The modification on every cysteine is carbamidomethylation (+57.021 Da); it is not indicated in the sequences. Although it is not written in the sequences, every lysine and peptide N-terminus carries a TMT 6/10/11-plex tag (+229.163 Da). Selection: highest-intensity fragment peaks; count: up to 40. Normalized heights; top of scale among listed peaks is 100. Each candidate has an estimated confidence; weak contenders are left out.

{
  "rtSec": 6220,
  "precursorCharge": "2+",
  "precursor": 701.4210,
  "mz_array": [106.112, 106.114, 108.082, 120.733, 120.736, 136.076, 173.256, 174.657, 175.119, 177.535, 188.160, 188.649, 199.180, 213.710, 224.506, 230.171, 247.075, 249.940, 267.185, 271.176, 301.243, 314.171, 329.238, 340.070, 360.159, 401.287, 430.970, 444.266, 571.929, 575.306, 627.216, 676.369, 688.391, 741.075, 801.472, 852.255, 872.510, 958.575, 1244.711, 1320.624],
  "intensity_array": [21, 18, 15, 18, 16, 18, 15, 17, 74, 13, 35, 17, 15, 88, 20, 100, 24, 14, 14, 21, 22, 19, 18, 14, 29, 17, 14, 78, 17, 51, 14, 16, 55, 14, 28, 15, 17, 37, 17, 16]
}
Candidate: VDMLLAELLR
Certainty: very strong
Formula: C60[13C]4H113N14[15N]O17S | Monoisotopic mass: 1400.8264 Da | Matched intensity: 52% | Bond coverage: 8 of 9 | Taxon: Drosophila melanogaster | Residues whose order the peaks leave open: none
Annotation: y1 175.119, tag ion 230.171, y2-NH3 271.176, a1 301.243, internal LAE 314.171, b1 329.238, internal DML 360.159, y3 401.287, b2 444.266, b3 575.306, b4 688.391, b5 801.472, b6 872.510, y8 958.575

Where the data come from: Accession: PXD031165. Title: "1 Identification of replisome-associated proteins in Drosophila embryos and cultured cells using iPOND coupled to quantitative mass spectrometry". Origin (species): Drosophila melanogaster. Sample details: material: whole embryos; time: 3-5 h after egg laying (post-MZT); extract: iPOND streptavidin pull-down of EdU-labelled nascent chromatin; multiplexed conditions: EdU pulse and thymidine chase replicates. Protease: trypsin. These are HCD spectra.